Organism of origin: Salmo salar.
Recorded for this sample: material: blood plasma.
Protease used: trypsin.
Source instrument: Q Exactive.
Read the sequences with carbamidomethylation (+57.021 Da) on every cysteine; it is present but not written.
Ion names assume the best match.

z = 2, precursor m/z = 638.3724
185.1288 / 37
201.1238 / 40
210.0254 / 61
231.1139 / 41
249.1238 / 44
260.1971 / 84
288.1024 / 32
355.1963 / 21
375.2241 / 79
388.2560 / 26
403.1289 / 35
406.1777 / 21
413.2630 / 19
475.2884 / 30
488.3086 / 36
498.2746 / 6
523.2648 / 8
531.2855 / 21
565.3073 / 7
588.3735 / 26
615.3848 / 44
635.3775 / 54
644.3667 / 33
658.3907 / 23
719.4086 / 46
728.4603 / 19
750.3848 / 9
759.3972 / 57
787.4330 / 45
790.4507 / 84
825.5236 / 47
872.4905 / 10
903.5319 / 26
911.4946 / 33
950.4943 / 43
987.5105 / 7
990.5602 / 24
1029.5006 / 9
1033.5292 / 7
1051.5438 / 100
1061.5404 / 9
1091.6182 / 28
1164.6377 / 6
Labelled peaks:
388.26  y4
475.29  y5 +S
588.37  y6 +L
719.41  y7 +M
790.45  y8 +A
903.53  y9 +L
990.56  y10 +S
1091.62  y11 +T
185.13  b2 +IA
201.12  y2-NH3
355.20  b4-H2O
ID: IATSLAMLSLGAK (very strong)
Molecular formula: C56H102N14O17S; Bonds covered: 8 of 12; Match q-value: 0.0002; Protein: Alpha-1-antitrypsin homolog (LOC106608112, A0A1S3SAE4); Protein positions: 91-103; Protein's organism: Salmo salar; Precursor neutral mass: 1274.730 Da; Termini: one end was not made by the enzyme; Residues whose order the peaks leave open: I1-A2, L10-K13